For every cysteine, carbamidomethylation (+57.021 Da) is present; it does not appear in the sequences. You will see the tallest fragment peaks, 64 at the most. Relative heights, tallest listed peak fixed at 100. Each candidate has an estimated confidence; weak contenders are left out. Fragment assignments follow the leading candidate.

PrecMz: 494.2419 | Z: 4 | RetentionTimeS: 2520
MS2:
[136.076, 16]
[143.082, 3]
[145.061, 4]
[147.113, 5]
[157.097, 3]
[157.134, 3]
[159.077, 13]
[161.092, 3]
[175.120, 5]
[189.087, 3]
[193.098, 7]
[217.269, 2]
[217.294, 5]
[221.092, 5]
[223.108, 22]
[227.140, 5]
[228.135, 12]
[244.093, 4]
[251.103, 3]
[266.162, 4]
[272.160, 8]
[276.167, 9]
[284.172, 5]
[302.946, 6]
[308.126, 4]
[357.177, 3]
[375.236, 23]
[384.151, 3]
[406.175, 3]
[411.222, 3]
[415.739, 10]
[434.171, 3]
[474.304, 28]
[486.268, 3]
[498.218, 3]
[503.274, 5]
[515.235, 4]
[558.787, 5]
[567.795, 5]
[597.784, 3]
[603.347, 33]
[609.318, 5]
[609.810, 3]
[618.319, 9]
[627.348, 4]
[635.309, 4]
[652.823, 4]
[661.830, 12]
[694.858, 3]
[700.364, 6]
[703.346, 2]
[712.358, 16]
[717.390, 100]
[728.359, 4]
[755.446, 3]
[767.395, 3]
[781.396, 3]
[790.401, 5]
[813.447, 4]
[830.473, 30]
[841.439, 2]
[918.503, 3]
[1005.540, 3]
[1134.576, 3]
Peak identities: Y immonium = 136.076, b2 = 145.061, y1 = 147.113, y2-18 = 266.162, y2 = 284.172, int(SYG) = 308.126, b5-18 = 434.171, y8(2+) = 503.274, y9-18(2+) = 558.787, y9(2+) = 567.795, y10-18(2+) = 609.318, y10-17(2+) = 609.810, y10(2+) = 618.319, y5 = 627.348, y11-18(2+) = 652.823, y11(2+) = 661.830, y12-18(2+) = 703.346, y12(2+) = 712.358, y6 = 755.446, y14-18(2+) = 781.396, y14(2+) = 790.401, y7 = 918.503, y8 = 1005.540, y9 = 1134.576
Peptide: GSSYGVTSTESYKETLHK
Match confidence: 99%
PTMs: none | Formula: C85H132N22O32 | Theoretical neutral mass: 1972.9378 Da | Precursor mass error: +0.4 ppm | Bonds covered: 12 of 17 | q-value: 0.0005 | From protein: RNA-binding protein 10 (RBM10, P98175) | Location: 903-920 | Stretches of unproven order: G1-S2, S3-Y4, G5-V6, E14-L16

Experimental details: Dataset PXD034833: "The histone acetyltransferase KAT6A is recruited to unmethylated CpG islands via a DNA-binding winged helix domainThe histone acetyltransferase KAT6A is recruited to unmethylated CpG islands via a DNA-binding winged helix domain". Species: Homo sapiens. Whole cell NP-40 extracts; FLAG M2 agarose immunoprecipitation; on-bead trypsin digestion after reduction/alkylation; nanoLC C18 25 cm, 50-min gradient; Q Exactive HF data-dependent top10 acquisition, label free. Sample details: strain: HEK293; material: cells; extract: FLAG immunoprecipitation. enzyme=trypsin. Fragmentation: HCD; instrument: Q Exactive HF.